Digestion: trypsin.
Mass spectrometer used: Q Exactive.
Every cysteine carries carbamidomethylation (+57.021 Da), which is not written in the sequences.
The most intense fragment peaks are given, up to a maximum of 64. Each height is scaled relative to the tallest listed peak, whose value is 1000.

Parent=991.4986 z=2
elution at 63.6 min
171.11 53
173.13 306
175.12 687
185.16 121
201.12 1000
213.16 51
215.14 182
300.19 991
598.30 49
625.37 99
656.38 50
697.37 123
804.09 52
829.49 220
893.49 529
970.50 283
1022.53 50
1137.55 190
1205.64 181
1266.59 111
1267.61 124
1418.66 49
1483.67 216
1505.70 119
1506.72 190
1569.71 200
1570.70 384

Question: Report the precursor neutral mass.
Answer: Applying (m/z − 1.00728) × 2 yields 1980.983 Da.

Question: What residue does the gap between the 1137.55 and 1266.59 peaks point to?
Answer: The difference is 129.04, which corresponds to glutamate (E), residue mass 129.04.

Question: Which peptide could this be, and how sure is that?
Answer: SLVLSSEEDEPVVM[Oxidation]YLR (secure)

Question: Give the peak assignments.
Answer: a2+ at 173.13; y1+ at 175.12; int. LV-CO at 185.16; b2+ at 201.12; int. LV at 213.16; b3+ at 300.19; y4+ at 598.30; y5+ at 697.37; y7-CH4SO+ at 829.49; y7+ at 893.49; y8+ at 1022.53; y9+ at 1137.55; y10+ at 1266.59; b12-H2O+ at 1267.61; y13-CH4SO+ at 1505.70; y13+ at 1569.71

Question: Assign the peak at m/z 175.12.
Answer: m/z 175.12 is due to y1+, that is, the last residue (R), charge 1+.

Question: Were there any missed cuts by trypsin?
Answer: Missed cleavages: none.

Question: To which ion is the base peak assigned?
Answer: For m/z 201.12, the assignment is b2+: the first 2 residues (SL), charge 1+.

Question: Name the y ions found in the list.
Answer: y1, y4, y5, y7, y8, y9, y10 and y13.